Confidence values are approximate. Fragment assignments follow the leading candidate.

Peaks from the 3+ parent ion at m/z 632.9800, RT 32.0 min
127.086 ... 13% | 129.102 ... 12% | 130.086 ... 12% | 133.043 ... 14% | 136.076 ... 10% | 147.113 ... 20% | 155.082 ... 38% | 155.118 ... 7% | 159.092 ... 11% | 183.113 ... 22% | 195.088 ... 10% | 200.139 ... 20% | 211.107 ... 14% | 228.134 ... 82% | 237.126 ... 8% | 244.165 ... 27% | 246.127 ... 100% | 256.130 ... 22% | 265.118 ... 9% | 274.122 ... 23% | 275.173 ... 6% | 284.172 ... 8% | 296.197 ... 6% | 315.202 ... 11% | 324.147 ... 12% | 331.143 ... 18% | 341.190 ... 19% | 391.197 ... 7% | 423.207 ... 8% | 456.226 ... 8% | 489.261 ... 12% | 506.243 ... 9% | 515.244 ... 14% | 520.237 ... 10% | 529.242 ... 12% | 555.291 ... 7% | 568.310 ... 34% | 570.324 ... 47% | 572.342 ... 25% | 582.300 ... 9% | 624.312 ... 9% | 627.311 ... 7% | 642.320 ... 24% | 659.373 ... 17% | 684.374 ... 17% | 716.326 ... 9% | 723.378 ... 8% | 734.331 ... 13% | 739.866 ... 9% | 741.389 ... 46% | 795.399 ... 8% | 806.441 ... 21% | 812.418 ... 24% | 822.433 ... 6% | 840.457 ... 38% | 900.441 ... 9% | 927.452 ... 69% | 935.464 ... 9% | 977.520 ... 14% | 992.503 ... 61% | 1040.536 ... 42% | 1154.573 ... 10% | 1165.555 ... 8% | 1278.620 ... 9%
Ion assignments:
* 147.11 = y1
* 284.17 = y2
* 341.19 = y3
* 456.23 = y4
* 555.29 = y5
* 642.32 = y6
* 741.39 = y7
* 840.46 = y8
* 977.52 = y9
* 489.26 = y9 2+
* 582.30 = y10 2+
* 1278.62 = y11
* 739.87 = y13 2+
* 900.44 = y16 2+
* 155.08 = b2
* 256.13 = b3
* 520.24 = b5
* 734.33 = b7
* 529.24 = b9 2+
* 129.10 = y1-H2O
* 130.09 = y1-NH3
* 624.31 = y6-H2O
* 723.38 = y7-H2O
* 716.33 = b7-H2O
* 127.09 = a2
* 228.13 = a3
* 627.31 = parent-NH3 3+
* 136.08 = Imm-Y
* 159.09 = Imm-W
Sequences that fit:
* PGTYTVDWHVVSVDGHK, 99%
Mods: none
Molecular formula: C86H125N23O26
Calculated mass: 1895.9166 Da
Precursor error: +0.8 ppm
Matched intensity: 40%
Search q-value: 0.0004
Measured neutral mass: 1895.918 Da
Stretches of unproven order: none

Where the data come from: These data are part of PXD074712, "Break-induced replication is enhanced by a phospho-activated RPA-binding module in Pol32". Species in the dataset: Escherichia coli and Saccharomyces cerevisiae. The sample: material: recombinant Trx-Pol32 RBM (aa 248-264) fusion protein expressed in E. coli; treatment: in vitro kinase reaction with TAP-tagged Rim11. Proteolysis was carried out with trypsin. Peptides were fragmented with HCD and the spectra were recorded on Orbitrap Exploris 480.